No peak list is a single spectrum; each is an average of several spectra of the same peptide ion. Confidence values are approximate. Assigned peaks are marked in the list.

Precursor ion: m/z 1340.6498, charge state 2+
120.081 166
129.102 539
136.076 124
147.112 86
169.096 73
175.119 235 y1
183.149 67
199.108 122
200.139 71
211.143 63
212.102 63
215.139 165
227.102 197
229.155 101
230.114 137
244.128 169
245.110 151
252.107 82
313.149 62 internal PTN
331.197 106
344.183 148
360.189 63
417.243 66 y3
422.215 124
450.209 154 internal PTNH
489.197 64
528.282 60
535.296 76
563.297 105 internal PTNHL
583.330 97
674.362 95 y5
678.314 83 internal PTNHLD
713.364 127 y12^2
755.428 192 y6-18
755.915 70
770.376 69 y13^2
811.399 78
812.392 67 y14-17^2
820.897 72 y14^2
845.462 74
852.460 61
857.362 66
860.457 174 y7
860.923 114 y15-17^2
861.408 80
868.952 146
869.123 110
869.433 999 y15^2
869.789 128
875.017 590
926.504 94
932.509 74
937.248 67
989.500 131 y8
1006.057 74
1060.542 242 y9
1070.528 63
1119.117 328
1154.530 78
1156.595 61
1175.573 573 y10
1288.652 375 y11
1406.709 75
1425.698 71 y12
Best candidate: PDM(ox)LLLDEPTNHLDAESVAWLER, probability 98%
Calculated mass: 2679.2850 Da | Matched intensity: 42% | Cleavages seen: 12 of 22 | Protein match: Energy-dependent translational throttle protein EttA (ettA, P0A9W3) | Protein positions: 181-203

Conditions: Species sampled: Escherichia coli. The method of fragmentation was HCD.